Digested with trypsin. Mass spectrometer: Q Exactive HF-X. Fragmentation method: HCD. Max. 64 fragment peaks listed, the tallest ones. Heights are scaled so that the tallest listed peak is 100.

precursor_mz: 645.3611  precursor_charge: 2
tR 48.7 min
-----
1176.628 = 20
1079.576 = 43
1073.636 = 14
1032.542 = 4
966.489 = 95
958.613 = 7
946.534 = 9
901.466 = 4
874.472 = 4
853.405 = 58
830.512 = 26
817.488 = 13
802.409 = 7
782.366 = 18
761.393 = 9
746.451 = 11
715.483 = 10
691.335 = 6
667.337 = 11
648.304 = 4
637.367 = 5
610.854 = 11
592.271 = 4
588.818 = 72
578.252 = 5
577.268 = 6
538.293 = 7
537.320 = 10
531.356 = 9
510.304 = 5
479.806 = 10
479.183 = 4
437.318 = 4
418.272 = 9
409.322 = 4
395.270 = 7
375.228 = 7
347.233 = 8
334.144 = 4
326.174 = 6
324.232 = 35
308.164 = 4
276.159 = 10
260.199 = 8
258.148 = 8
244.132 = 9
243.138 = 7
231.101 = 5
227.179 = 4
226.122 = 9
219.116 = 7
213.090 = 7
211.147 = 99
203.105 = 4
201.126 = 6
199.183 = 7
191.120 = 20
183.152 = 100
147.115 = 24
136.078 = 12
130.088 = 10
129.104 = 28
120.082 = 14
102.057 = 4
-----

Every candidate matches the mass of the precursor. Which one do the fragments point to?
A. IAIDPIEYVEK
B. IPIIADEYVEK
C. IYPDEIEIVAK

Candidate B. How many b and y ions match? 7 for A, 14 for B and 3 for C.

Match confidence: firm
Peaks accounted for:
183.152,a2
211.147,b2
966.489,y8
588.818,y10++
853.405,y7
1079.576,y9
324.232,b3
129.104,y1-H2O
147.115,y1
1176.628,y10
782.366,y6
136.078,Y immonium
667.337,y5
276.159,y2
130.088,y1-NH3
258.148,y2-H2O
395.270,internal PIIA
199.183,internal II-CO
375.228,y3
538.293,y4
227.179,internal II
479.183,internal ADEY
102.057,E immonium
437.318,b4
409.322,a4